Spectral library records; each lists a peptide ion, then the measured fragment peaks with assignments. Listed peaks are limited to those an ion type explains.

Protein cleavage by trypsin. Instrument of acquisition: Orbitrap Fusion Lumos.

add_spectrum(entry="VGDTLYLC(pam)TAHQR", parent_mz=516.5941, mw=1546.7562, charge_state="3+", data=[
    (129.10, 39, "a2"),
    (136.08, 20, "immonium Y"),
    (175.12, 36, "y1"),
    (256.09, 21, "GDT-18 internal"),
    (274.10, 28, "GDT internal"),
    (393.69, 16, "y6^2"),
    (440.23, 23, "y3"),
    (511.27, 20, "y4"),
    (531.76, 32, "y8^2"),
    (612.32, 45, "y5"),
    (786.37, 100, "y6"),
    (899.45, 72, "y7"),
    (1062.52, 83, "y8")
])
Conf.: 99%

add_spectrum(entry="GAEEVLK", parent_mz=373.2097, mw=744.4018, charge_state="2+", data=[
    (129.07, 3, "b2"),
    (129.10, 34, "y1-18"),
    (130.09, 46, "y1-17"),
    (147.11, 100, "y1"),
    (240.10, 5, "b3-18"),
    (242.19, 6, "y2-18"),
    (260.20, 50, "y2"),
    (359.27, 4, "y3"),
    (364.20, 4, "p-18^2"),
    (369.14, 13, "b4-18"),
    (470.30, 4, "y4-18"),
    (488.31, 5, "y4"),
    (617.35, 2, "y5")
])
Conf.: 99%

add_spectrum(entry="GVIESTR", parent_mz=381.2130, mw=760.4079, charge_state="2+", data=[
    (129.10, 100, "a2"),
    (157.10, 14, "b2"),
    (158.09, 8, "y1-17"),
    (175.12, 26, "y1"),
    (189.09, 4, "ST internal"),
    (215.14, 14, "IE-28 internal"),
    (243.13, 9, "IE internal"),
    (259.14, 8, "y2-17"),
    (276.17, 3, "y2"),
    (330.16, 5, "IES internal"),
    (346.17, 7, "y3-17"),
    (363.20, 56, "y3"),
    (474.23, 15, "y4-18"),
    (475.22, 6, "y4-17"),
    (492.24, 90, "y4"),
    (587.32, 5, "y5-18"),
    (588.30, 3, "y5-17"),
    (605.33, 76, "y5")
])
Conf.: 99%

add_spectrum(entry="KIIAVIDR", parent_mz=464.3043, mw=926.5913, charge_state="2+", data=[
    (143.12, 1, "AV-28 internal"),
    (158.09, 1, "y1-17"),
    (171.11, 2, "AV internal"),
    (175.12, 21, "y1"),
    (185.13, 3, "IA internal"),
    (199.18, 3, "II-28 internal"),
    (214.19, 4, "a2"),
    (224.18, 4, "b2-18"),
    (225.16, 4, "b2-17"),
    (227.18, 1, "II internal"),
    (242.19, 6, "b2"),
    (273.12, 3, "y2-17"),
    (284.20, 4, "IAV internal"),
    (290.15, 2, "y2"),
    (298.21, 1, "IIA internal"),
    (327.28, 3, "a3"),
    (337.26, 3, "b3-18"),
    (355.27, 3, "b3"),
    (386.21, 4, "y3-17"),
    (397.28, 2, "IIAV internal"),
    (403.23, 7, "y3"),
    (426.31, 1, "b4"),
    (455.79, 2, "p-17^2"),
    (502.30, 12, "y4"),
    (573.34, 41, "y5"),
    (669.40, 2, "y6-17"),
    (686.42, 100, "y6"),
    (799.51, 38, "y7")
])
Conf.: 99%